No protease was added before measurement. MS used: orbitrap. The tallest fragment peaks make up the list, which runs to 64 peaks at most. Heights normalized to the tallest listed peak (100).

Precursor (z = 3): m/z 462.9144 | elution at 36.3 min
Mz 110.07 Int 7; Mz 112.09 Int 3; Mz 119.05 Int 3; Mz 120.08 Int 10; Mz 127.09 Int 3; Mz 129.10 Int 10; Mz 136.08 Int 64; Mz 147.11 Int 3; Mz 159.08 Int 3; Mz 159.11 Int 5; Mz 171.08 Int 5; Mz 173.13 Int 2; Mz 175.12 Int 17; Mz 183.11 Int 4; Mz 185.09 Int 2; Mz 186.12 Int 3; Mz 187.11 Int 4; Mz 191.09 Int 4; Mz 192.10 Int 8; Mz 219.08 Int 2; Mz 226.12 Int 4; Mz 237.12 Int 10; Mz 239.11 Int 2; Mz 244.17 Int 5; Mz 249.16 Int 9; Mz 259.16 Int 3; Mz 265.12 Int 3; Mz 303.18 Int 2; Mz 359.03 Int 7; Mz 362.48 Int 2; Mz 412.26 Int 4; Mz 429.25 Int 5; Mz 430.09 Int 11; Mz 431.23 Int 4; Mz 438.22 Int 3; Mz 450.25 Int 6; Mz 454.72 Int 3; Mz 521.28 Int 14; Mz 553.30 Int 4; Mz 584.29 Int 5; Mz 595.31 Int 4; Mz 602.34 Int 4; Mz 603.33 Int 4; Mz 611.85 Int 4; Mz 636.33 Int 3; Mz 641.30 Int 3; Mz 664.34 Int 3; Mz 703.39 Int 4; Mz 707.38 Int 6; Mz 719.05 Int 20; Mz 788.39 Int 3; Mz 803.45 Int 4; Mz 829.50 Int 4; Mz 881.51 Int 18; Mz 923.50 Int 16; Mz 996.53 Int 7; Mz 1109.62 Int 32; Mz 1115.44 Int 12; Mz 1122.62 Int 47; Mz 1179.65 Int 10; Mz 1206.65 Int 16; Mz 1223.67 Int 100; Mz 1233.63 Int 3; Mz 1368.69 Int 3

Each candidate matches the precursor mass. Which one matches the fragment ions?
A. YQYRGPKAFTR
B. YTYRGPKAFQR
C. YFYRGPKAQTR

Pick B, YTYRGPKAFQR. Count of matched b and y ions: 2 for A, 9 for B and 2 for C.

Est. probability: 0.99
Fragment matches:
y10 1223.67
Imm-Y 136.08
y9 1122.62
y1 175.12
y10-NH3 1206.65
y4 521.28
Imm-F 120.08
a2 237.12
y3 450.25
y9-NH3^2 553.30
y10-H2O^2 603.33
y7 803.45
b2 265.12
b5 641.30
Imm-R-NH3 112.09
y2 303.18